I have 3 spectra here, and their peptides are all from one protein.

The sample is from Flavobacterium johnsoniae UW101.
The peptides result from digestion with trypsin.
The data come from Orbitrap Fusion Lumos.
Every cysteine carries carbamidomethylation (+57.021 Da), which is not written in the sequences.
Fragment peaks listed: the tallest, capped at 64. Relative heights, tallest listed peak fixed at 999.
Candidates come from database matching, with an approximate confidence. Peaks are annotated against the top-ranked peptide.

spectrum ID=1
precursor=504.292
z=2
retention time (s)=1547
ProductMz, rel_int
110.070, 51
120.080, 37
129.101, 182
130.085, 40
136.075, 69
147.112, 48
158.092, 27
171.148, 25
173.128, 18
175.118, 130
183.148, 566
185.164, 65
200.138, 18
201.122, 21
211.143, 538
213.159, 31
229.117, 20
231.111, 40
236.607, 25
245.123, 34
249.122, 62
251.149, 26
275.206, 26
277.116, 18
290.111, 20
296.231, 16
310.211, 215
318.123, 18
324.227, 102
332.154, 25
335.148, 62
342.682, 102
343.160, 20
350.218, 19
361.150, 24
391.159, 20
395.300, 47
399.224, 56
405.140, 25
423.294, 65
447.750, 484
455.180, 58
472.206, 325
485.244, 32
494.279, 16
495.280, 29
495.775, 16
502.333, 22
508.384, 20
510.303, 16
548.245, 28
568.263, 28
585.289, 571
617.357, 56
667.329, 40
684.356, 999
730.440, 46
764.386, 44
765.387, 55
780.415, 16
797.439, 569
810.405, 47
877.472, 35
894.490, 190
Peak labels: 175.118 is y1 +R; 335.148 is y2 +C; 472.206 is y3 +H; 585.289 is y4 +I; 684.356 is y5 +V; 342.682 is y5(2+); 797.439 is y6 +I; 399.224 is y6(2+); 894.490 is y7 +P; 447.750 is y7(2+); 211.143 is b2 +LP; 324.227 is b3 +I; 423.294 is b4 +V; 158.092 is y1-NH3; 318.123 is y2-NH3; 455.180 is y3-NH3; 568.263 is y4-NH3; 667.329 is y5-NH3; 780.415 is y6-NH3; 877.472 is y7-NH3; 183.148 is a2; 296.231 is a3; 395.300 is a4; 495.775 is parent-NH3(2+); 185.164 is internal IV-CO; 213.159 is internal IV; 251.149 is internal IH; 310.211 is internal PIV; 350.218 is internal VIH; 110.070 is imm. H
Match: LPIVIHCR
Confidence in the match: confident

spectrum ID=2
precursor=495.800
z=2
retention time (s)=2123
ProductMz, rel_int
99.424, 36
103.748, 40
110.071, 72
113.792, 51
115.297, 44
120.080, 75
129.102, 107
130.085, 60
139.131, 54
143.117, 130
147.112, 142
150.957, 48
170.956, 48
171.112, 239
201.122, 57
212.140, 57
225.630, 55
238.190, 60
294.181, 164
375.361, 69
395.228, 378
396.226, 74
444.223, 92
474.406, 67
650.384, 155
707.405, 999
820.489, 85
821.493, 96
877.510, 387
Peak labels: 147.112 is y1 +K; 294.181 is y2 +F; 395.228 is y3 +T; 650.384 is y6 +GVV; 707.405 is y7 +G; 820.489 is y8 +I; 877.510 is y9 +G; 171.112 is b2 +LG; 129.102 is y1-H2O; 130.085 is y1-NH3; 143.117 is a2; 201.122 is internal VT; 120.080 is imm. F
Match: LGIGGVVTFK
Confidence in the match: confident

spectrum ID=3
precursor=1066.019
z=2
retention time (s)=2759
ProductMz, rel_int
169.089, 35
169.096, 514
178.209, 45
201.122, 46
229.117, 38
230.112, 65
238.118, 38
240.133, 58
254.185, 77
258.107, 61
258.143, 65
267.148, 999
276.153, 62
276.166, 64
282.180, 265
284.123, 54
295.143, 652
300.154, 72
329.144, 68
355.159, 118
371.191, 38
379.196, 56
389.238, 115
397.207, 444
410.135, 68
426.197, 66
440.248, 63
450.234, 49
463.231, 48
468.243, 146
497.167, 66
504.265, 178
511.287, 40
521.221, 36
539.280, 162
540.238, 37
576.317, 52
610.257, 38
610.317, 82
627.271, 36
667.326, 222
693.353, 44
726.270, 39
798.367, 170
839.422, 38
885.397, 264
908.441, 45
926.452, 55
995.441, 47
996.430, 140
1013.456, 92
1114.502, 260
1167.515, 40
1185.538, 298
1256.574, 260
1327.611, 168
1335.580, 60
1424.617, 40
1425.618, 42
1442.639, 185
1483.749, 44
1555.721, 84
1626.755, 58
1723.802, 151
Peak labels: 276.153 is y2 +EK; 389.238 is y3 +L; 504.265 is y4 +D; 667.326 is y5 +Y; 798.367 is y6 +M; 885.397 is y7 +S; 1013.456 is y8 +Q; 1114.502 is y9 +T; 1185.538 is y10 +A; 1256.574 is y11 +A; 1327.611 is y12 +A; 1442.639 is y13 +D; 1555.721 is y14 +I; 1626.755 is y15 +A; 1723.802 is y16 +P; 295.143 is b2 +FF; 576.317 is b5 +IPA; 258.143 is y2-H2O; 995.441 is y8-H2O; 996.430 is y8-NH3; 1424.617 is y13-H2O; 1425.618 is y13-NH3; 267.148 is a2; 169.096 is internal PA; 201.122 is internal ID-CO; 229.117 is internal ID; 230.112 is internal TQ; 258.107 is internal DAA; 282.180 is internal IPA; 300.154 is internal AID; 329.144 is internal DAAA; 371.191 is internal AIDA; 397.207 is internal PAID; 410.135 is internal MYD; 468.243 is internal PAIDA; 497.167 is internal SMYD; 521.221 is internal YDLE; 539.280 is internal PAIDAA
Match: FFIPAIDAAATQSMYDLEK
Confidence in the match: confident

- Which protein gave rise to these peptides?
  Hydrolase, TatD family (Fjoh_1278, A5FKF0).

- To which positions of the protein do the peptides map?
  FFIPAIDAAATQSMYDLEK (38-56), LPIVIHCR (129-136), LGIGGVVTFK (178-187).

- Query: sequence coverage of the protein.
  Out of 259 residues, 37; that is 14%.